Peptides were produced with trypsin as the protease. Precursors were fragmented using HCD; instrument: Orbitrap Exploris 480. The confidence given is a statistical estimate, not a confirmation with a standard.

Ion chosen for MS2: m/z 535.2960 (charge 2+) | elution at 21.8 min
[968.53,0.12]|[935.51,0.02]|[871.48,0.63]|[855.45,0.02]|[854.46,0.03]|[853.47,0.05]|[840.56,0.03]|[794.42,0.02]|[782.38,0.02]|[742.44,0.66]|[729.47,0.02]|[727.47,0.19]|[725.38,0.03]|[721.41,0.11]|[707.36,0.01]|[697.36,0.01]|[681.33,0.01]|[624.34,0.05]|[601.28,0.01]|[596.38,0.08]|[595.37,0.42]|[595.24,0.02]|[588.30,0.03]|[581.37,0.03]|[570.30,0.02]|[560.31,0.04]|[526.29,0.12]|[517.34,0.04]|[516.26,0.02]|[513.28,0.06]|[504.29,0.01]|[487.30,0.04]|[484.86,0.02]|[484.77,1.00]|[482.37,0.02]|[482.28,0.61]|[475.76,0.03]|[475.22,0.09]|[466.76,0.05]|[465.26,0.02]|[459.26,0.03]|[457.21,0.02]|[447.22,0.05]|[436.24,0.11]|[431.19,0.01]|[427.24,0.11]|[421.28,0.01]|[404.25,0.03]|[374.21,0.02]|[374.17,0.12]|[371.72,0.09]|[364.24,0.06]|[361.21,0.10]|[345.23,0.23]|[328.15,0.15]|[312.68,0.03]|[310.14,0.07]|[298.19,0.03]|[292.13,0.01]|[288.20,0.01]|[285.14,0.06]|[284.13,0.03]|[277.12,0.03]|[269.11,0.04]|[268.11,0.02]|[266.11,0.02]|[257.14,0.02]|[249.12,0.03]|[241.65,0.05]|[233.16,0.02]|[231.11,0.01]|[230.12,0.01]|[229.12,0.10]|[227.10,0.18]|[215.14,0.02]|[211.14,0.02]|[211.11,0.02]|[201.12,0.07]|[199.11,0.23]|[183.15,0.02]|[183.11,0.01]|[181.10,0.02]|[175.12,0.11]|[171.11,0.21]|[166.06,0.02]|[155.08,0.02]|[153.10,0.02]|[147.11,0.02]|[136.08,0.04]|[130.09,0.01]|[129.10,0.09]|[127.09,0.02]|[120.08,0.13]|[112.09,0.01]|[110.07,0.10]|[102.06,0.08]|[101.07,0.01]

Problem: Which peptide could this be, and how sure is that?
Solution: {"TPEFIHGLR": "99%"}

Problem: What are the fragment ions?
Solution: 175.12 [y1]; 288.20 [y2]; 345.23 [y3]; 482.28 [y4]; 241.65 [y4(2+)]; 595.37 [y5]; 298.19 [y5(2+)]; 742.44 [y6]; 371.72 [y6(2+)]; 871.48 [y7]; 436.24 [y7(2+)]; 968.53 [y8]; 484.77 [y8(2+)]; 199.11 [b2]; 328.15 [b3]; 475.22 [b4]; 588.30 [b5]; 782.38 [b7]; 465.26 [y4-NH3]; 853.47 [y7-H2O]; 854.46 [y7-NH3]; 427.24 [y7-H2O(2+)]; 475.76 [y8-H2O(2+)]; 181.10 [b2-H2O]; 310.14 [b3-H2O]; 457.21 [b4-H2O]; 570.30 [b5-H2O]; 707.36 [b6-H2O]; 171.11 [a2]; 447.22 [a4]; 560.31 [a5]; 526.29 [precursor-H2O(2+)]; 227.10 [internal PE]; 249.12 [internal EF-CO]; 277.12 [internal EF]; 681.33 [internal PEFIHG]; 102.06 [immonium E]; 110.07 [immonium H]; 112.09 [immonium R-NH3]; 120.08 [immonium F]
Likely co-fragmented peptide: EVIPILKEK/2 at m/z 534.84, with 147.11 [y1]; 229.12 [b2]; 404.25 [y3]; 517.34 [y4]; 727.47 [y6]; 840.56 [y7]